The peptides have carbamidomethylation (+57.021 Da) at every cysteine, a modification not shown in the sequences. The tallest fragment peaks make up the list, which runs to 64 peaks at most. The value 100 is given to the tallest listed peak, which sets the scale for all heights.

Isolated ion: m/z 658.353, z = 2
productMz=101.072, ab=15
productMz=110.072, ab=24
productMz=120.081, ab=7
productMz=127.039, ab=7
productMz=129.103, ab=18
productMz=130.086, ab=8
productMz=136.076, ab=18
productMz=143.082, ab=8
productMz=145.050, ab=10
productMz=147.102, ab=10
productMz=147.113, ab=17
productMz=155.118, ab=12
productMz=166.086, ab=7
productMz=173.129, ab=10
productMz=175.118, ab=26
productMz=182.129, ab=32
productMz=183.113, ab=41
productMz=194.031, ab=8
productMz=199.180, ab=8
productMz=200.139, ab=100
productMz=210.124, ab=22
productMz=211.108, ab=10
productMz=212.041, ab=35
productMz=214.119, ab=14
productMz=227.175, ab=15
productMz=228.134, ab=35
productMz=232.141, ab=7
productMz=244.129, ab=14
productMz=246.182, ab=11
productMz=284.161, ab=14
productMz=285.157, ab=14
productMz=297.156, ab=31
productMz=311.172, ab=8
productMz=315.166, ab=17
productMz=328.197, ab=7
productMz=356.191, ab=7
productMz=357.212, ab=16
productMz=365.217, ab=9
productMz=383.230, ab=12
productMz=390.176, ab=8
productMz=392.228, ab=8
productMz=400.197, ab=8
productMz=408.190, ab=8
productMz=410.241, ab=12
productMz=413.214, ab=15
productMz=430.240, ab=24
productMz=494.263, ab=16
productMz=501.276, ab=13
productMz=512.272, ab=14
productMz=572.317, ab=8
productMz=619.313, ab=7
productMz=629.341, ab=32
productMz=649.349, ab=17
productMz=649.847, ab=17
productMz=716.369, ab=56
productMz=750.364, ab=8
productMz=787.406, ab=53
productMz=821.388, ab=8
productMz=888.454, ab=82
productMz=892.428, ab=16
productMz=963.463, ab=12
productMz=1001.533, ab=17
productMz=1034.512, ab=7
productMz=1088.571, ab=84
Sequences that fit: {"QVSITASGAAPTGR": "99%"}
Molecular formula: C54H94N18O20; Monoisotopic mass: 1314.6892 Da; Intensity explained: 58%; Bonds covered: 11 of 13; Organism: Chlamydomonas reinhardtii; Neutral mass: 1314.691 Da; Stretches of unproven order: Q1-V2, P11-T12
Fragment matches:
101.072: a1
143.082: int. AA
175.118: y1
200.139: a2
210.124: b2-H2O
211.108: b2-NH3
228.134: b2
232.141: y2
297.156: b3-H2O
315.166: b3
410.241: b4-H2O
413.214: y4-NH3
430.240: y4
501.276: y5
512.272: b5-NH3
572.317: y6
629.341: y7
649.349: p-H2O 2+
649.847: p-H2O 2+ M+1
716.369: y8
787.406: y9
888.454: y10
1001.533: y11
1088.571: y12

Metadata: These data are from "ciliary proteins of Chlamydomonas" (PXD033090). Taxon: Chlamydomonas reinhardtii. Sample conditions: strain: 21gr (CC-1690, mt+); genotype: wild type; material: cilia. The protein sample was treated with trypsin for digestion. Precursors were fragmented using HCD; instrument: Q Exactive HF.